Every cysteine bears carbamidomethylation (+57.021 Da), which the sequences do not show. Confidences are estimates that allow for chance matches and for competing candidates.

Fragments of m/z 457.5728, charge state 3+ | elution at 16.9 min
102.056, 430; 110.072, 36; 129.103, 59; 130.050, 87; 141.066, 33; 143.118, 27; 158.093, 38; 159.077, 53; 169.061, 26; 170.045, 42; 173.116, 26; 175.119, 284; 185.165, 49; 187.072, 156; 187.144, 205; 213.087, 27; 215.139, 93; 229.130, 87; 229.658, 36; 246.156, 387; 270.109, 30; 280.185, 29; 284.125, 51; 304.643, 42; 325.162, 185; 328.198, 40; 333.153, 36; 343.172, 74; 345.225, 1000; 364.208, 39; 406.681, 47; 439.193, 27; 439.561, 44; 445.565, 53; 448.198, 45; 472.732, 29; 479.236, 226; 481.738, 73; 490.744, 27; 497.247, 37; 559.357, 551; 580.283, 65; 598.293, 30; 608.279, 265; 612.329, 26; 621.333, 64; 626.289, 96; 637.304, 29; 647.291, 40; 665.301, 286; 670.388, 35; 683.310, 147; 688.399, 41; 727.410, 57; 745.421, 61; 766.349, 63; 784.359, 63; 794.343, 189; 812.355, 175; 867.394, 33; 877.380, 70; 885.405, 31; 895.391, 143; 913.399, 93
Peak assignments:
175.119 → y1
246.156 → y2
345.225 → y3
173.116 → y3++
229.658 → y4++
559.357 → y5
280.185 → y5++
688.399 → y6
745.421 → y7
621.333 → y12++
187.072 → b2
343.172 → b3
497.247 → b5
626.289 → b6
683.310 → b7
812.355 → b8
406.681 → b8++
913.399 → b9
158.093 → y1-NH3
229.130 → y2-NH3
328.198 → y3-NH3
670.388 → y6-H2O
727.410 → y7-H2O
364.208 → y7-H2O++
612.329 → y12-H2O++
169.061 → b2-H2O
325.162 → b3-H2O
479.236 → b5-H2O
608.279 → b6-H2O
304.643 → b6-H2O++
665.301 → b7-H2O
333.153 → b7-H2O++
794.343 → b8-H2O
895.391 → b9-H2O
448.198 → b9-H2O++
102.056 → a1
159.077 → a2
598.293 → a6
784.359 → a8
885.405 → a9
187.144 → internal-TL-CO
215.139 → internal-TL
284.125 → internal-PGE
Potential peptides:
* EGRPGEGETLVAR (prob. 99%)
Chemical formula: C56H95N19O21
Monoisotopic mass: 1369.6950 Da
Mass error: +1.2 ppm
Intensity explained: 86%
Backbone bonds with an ion: 11 of 12
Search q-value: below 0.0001
Taxon: Photorhabdus laumondii

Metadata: Source species: Photorhabdus laumondii. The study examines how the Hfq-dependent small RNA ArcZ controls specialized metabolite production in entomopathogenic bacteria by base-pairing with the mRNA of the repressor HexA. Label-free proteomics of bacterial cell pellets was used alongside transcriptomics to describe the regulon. Protease: trypsin. Instrument | Q Exactive.